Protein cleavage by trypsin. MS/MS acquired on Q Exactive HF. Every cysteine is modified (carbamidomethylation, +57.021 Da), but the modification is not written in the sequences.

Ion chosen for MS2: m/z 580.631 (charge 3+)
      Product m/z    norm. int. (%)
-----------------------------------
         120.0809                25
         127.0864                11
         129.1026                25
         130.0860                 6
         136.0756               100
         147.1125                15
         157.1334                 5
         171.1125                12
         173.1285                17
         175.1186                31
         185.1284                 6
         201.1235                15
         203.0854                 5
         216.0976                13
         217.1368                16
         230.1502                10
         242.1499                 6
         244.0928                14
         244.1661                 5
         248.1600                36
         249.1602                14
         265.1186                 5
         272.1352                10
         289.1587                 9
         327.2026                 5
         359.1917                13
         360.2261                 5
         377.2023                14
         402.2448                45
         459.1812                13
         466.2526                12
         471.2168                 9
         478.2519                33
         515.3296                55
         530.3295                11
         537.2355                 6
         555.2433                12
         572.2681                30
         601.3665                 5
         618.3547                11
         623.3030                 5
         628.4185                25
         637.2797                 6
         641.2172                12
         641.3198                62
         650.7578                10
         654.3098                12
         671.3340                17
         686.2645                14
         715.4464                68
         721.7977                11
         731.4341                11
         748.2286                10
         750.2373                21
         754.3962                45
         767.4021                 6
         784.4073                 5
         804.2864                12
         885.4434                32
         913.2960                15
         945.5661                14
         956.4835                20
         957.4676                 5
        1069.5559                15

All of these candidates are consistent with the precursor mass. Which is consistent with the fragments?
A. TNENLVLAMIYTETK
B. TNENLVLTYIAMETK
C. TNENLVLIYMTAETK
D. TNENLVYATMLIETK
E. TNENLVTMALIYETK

It is A, TNENLVLAMIYTETK. Matched b and y fragment ions: 14 for A, 10 for B, 10 for C, 8 for D and 8 for E.

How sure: 90%
Fragment matches:
y_1-H2O: 129.10
y_1-NH3: 130.09
immonium Y: 136.08
y_1: 147.11
LA-CO internal: 157.13
LA internal: 185.13
AM internal: 203.09
b_2: 216.10
y_2-H2O: 230.15
NE internal: 244.09
y_2: 248.16
YT internal: 265.12
NLV internal: 327.20
y_3-H2O: 359.19
y_3: 377.20
b_4: 459.18
NENL internal: 471.22
y_4: 478.25
b_5-NH3: 555.24
b_5: 572.27
y_5-H2O: 623.30
y_5: 641.32
b_6-NH3: 654.31
b_6: 671.33
y_6: 754.40
b_7-NH3: 767.40
b_7: 784.41
y_7: 885.44
y_8: 956.48
y_9: 1069.56